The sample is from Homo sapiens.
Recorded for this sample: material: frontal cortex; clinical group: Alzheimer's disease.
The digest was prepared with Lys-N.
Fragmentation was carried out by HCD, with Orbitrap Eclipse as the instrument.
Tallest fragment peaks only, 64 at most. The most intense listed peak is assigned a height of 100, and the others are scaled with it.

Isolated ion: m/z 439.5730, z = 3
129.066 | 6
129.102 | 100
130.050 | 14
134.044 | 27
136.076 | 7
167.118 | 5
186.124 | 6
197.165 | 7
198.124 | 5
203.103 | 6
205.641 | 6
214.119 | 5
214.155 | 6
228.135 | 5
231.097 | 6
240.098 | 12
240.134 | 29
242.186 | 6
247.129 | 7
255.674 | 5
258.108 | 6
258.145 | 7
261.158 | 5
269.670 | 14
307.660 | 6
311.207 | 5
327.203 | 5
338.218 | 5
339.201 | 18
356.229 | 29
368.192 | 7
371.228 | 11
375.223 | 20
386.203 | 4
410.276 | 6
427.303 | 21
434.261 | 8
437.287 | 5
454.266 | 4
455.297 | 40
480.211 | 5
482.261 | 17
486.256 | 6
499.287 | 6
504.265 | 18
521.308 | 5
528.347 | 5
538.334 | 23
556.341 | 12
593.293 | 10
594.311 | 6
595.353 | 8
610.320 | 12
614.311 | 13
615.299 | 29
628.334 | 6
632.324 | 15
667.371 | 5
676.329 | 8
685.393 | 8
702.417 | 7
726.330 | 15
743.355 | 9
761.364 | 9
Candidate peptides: {"KLNVTEQEKID": "99%"}
Intensity explained: 62%
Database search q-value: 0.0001
Source protein: Alpha-enolase (ENO1, P06733)
Residues the ladder does not order: K1-L2
Peak identities:
y1 134.044
y2 247.129
y3 375.223
y4 504.265
y5 632.324
y6 761.364
b2 242.186
b3 356.229
b4 455.297
b5 556.341
b6 685.393
y4-H2O 486.256
y5-H2O 614.311
y5-NH3 615.299
y5-H2O++ 307.660
y6-H2O 743.355
b3-H2O 338.218
b3-NH3 339.201
b4-H2O 437.287
b5-H2O 538.334
b5-H2O++ 269.670
b6-H2O 667.371
a4 427.303
a5 528.347
internal NV-CO 186.124
internal TE-CO 203.103
internal NV 214.119
internal LN 228.135
internal TE 231.097
internal EQ-H2O 240.098
internal EK-H2O 240.134
internal EQ 258.108
internal EK 258.145
internal LNV 327.203
internal QEK-H2O 368.192
internal EKI 371.228
internal QEK 386.203
internal QEKI 499.287